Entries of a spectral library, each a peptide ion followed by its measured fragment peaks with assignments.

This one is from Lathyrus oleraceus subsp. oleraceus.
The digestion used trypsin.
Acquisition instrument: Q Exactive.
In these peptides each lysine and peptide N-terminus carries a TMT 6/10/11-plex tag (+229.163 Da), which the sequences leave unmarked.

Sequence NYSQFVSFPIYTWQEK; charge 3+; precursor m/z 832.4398
{120.081, 0.805} (immonium F)
{136.076, 0.111} (immonium Y)
{159.092, 0.164} (immonium W)
{170.060, 0.091}
{183.149, 0.378} (PI-CO internal)
{211.144, 0.227} (PI internal)
{230.170, 0.380} (tag ion)
{253.248, 0.596}
{255.252, 0.443}
{257.261, 0.264}
{259.267, 0.154}
{260.139, 0.044}
{316.165, 0.092}
{344.213, 0.212} (b1)
{374.207, 0.061} (PIY internal)
{376.275, 0.403} (y1)
{479.282, 0.087} (a2)
{505.319, 0.394} (y2)
{507.277, 0.221} (b2)
{576.298, 0.187} (b3-H2O)
{594.308, 0.234} (b3)
{611.336, 0.078}
{616.350, 0.167} (y3-NH3)
{633.377, 0.357} (y3)
{694.372, 0.180} (a4)
{704.357, 0.194} (b4-H2O)
{722.367, 1.000} (b4)
{819.456, 0.262} (y4)
{841.441, 0.229} (a5)
{869.436, 0.696} (b5)
{920.503, 0.220} (y5)
{940.513, 0.067} (a6)
{968.503, 0.277} (b6)
{1037.526, 0.512} (b7-H2O)
{1055.537, 0.292} (b7)
{1083.569, 0.177} (y6)
{1174.610, 0.052} (a8)
{1184.595, 0.122} (b8-H2O)
{1202.604, 0.047} (b8)
{1293.705, 0.077} (y8)
P(correct): 0.99

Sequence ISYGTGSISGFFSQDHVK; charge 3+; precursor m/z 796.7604
{110.072, 0.337} (immonium H)
{120.081, 0.669} (immonium F)
{136.076, 0.130} (immonium Y)
{186.153, 0.105}
{225.098, 0.063}
{230.170, 0.976} (tag ion)
{248.180, 0.191}
{253.248, 1.000}
{255.255, 0.898}
{257.262, 0.738}
{259.267, 0.700}
{315.259, 0.137} (a1)
{343.254, 0.256} (b1)
{376.276, 0.787} (y1)
{395.718, 0.061}
{430.286, 0.187} (b2)
{445.261, 0.063}
{475.344, 0.336} (y2)
{565.348, 0.074} (a3)
{593.349, 0.099} (b3)
{612.404, 0.259} (y3)
{648.880, 0.073}
{650.369, 0.134} (b4)
{723.429, 0.071}
{727.432, 0.116} (y4)
{808.438, 0.186} (b6)
{867.476, 0.098} (a7)
{877.461, 0.184} (b7-H2O)
{895.473, 0.408} (b7)
{942.530, 0.081} (y6)
{1008.560, 0.115} (b8)
{1032.589, 0.073}
{1118.566, 0.062}
{1168.303, 0.062}
{1433.479, 0.072}
{1435.828, 0.072}
{1804.595, 0.081}
{1922.590, 0.092}
{2171.287, 0.109}
{2272.300, 0.101}
P(correct): 0.99